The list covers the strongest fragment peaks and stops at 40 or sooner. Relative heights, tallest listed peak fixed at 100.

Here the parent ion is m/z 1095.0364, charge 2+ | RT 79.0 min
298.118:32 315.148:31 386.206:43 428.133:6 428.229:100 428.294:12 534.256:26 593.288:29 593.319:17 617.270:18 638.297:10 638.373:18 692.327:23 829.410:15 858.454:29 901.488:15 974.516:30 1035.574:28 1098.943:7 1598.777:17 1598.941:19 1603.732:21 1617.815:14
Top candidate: WQIYPGIDASYELTEEFK
Probability correct: 60%
Next best: another sequence or form (prob. 40%)
Neutral mass: 2188.058 Da
Explained peaks: 1598.777 = y14, 315.148 = b2, 428.229 = b3, 858.454 = b7, 534.256 = y4-H2O, 298.118 = b2-NH3

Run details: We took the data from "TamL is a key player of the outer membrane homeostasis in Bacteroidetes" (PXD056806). This one is from Flavobacterium johnsoniae. Recorded for this sample: medium: CYE medium. Enzymatic digestion was performed using trypsin. Instrument = timsTOF Pro.